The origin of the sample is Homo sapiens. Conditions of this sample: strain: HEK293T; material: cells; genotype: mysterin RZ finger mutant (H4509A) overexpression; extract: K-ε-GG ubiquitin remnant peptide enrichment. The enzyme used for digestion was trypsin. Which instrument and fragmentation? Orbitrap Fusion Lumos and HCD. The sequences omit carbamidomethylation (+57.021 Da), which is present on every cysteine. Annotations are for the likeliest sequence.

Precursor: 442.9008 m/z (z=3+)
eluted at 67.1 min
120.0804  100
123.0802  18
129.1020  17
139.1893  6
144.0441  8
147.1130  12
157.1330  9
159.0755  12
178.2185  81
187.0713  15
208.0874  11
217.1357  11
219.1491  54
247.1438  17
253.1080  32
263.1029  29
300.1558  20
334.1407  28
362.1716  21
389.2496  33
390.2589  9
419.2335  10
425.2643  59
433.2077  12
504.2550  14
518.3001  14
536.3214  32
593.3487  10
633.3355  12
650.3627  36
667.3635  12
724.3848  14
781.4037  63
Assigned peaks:
y_1 +K	147.1130
y_2 +K[GG]	389.2496
y_3 +F	536.3214
y_4 +N	650.3627
y_5 +M	781.4037
b_2 +VF	247.1438
b_3 +D	362.1716
b_4 +A	433.2077
y_1-H2O	129.1020
y_4-NH3	633.3355
a_2	219.1491
internal-DA-CO	159.0755
internal-DA	187.0713
internal-FD	263.1029
internal-DAI	300.1558
internal-FDA	334.1407
internal-NFK[GG]	504.2550
imm F	120.0804
Possible sequences:
1) VFDAIMNFK[GG]K 0.99
Modified residues: a diglycine remnant of ubiquitin on K9
Calculated monoisotopic mass: 1325.6802 Da
Intensity explained: 63%
Neutral mass: 1325.681 Da
Stretches of unproven order: V1-F2